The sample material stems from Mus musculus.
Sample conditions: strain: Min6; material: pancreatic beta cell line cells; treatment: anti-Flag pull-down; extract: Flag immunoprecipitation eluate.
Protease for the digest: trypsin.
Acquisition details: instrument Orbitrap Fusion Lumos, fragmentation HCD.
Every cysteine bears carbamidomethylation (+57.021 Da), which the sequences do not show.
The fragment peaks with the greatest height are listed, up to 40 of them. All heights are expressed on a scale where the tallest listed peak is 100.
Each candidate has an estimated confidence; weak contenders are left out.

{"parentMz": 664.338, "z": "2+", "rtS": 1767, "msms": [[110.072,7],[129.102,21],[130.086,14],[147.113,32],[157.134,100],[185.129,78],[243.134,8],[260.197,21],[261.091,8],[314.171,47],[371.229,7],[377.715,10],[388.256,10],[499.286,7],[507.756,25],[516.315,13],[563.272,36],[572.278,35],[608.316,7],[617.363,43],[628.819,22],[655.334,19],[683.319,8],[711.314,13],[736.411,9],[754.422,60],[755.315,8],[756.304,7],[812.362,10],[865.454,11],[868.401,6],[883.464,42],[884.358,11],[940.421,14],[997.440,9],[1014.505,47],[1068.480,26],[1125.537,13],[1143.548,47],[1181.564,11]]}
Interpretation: ALEMEHTQQLK (secure, 99%)
Matched intensity: 95% | Taxon: Mus musculus | Order not shown by the fragments: none
Marked peaks: [(147.113, "y1"), (260.197, "y2"), (388.256, "y3"), (516.315, "y4"), (617.363, "y5"), (754.422, "y6"), (377.715, "y6^2"), (883.464, "y7"), (1014.505, "y8"), (507.756, "y8^2"), (1143.548, "y9"), (572.278, "y9^2"), (628.819, "y10^2"), (185.129, "b2"), (314.171, "b3"), (711.314, "b6"), (812.362, "b7"), (940.421, "b8"), (1068.480, "b9"), (1181.564, "b10"), (129.102, "y1-18"), (130.086, "y1-17"), (371.229, "y3-17"), (499.286, "y4-17"), (736.411, "y6-18"), (865.454, "y7-18"), (1125.537, "y9-18"), (563.272, "y9-18^2"), (157.134, "a2"), (683.319, "a6"), (655.334, "parent-18^2"), (243.134, "internal LE"), (261.091, "internal EM"), (110.072, "immonium H")]